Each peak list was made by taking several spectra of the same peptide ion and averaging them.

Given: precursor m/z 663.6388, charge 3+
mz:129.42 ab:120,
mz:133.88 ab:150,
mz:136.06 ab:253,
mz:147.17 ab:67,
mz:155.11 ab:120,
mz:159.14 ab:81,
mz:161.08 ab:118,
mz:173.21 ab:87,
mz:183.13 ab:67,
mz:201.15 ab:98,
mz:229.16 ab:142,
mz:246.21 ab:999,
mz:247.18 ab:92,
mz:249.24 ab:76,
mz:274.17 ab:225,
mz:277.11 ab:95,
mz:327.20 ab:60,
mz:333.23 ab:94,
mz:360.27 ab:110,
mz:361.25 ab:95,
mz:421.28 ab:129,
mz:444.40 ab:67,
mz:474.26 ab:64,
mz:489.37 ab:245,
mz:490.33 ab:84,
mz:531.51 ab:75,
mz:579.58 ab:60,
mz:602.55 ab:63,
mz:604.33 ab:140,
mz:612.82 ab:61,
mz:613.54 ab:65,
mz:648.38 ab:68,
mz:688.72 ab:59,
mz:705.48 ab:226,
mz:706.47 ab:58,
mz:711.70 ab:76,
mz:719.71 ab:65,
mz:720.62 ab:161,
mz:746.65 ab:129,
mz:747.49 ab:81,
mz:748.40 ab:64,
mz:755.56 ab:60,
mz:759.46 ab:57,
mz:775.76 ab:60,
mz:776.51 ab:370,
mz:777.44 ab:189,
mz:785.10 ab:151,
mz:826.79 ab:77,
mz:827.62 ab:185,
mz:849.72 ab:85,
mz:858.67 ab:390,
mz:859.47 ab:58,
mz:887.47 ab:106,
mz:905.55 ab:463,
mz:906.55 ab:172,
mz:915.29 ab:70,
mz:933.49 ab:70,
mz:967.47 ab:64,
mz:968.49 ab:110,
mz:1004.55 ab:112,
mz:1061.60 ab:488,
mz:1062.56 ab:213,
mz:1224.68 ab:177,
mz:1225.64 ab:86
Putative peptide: C(+57.02)LFENTYGVEATDEGRK (confidence 99%)
Modified residues: carbamidomethylation on C1 | Elemental formula: C84H129N23O31S | Calculated mass: 1987.8946 Da | Share of listed intensity explained: 68% | Order taken from the database: N5-T6, G15-R16
Assigned peaks: a2+ at 246.21, y10+ at 1061.60, y8+ at 905.55, y15++ at 858.67, y7+ at 776.51, immonium Y at 136.06, y4+ at 489.37, y6+ at 705.48, b2+ at 274.17, y10+ isotope at 1062.56, y7+ isotope at 777.44, y11+ at 1224.68, y8+ isotope at 906.55, y13++ at 720.62, y14++ at 785.10, y5+ at 604.33, b3+ at 421.28, y9+ at 1004.55, y3+ at 360.27, b8-NH3+ at 968.49, y8-H2O+ at 887.47, y11+ isotope at 1225.64, y4+ isotope at 490.33, y10++ at 531.51, y16++ at 915.29, y8-H2O++ at 444.40, y1+ at 147.17, b8-H2O+ at 967.47, y11++ at 612.82, y6+ isotope at 706.47, y7-NH3+ at 759.46

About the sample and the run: The sample was taken from Zea mays. Acquired with HCD fragmentation. MS2 resolution: low (0.5 m/z tolerance).